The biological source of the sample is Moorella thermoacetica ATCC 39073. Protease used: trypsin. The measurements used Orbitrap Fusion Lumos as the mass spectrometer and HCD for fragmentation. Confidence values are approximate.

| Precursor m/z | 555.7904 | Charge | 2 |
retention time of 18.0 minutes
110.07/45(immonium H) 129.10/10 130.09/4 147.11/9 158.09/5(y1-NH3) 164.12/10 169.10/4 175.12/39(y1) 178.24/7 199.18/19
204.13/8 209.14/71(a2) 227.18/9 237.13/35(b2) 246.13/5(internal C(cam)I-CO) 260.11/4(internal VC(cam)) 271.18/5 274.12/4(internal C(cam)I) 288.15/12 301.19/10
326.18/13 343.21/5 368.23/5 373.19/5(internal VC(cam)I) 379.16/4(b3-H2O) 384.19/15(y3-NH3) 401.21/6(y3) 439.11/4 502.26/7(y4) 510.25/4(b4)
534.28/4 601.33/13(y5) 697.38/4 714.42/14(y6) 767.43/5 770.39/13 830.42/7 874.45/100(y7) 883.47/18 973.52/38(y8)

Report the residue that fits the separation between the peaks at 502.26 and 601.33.
With a residue mass of 99.07, valine (V) matches the gap of 99.07.

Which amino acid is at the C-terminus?
Residue: arginine (R).

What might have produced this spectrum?
HVC(cam)IVTPER
Estimated confidence: 0.99

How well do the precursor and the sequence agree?
The computed m/z is 555.7899; the error is therefore +1.0 ppm.

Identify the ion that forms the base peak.
m/z 874.45 is assigned as y7, that is, the last 7 residues (CIVTPER), charge 1+.

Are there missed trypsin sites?
None.

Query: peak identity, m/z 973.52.
Ion y8 is the peak at m/z 973.52: the last 8 residues (VCIVTPER), charge 1+.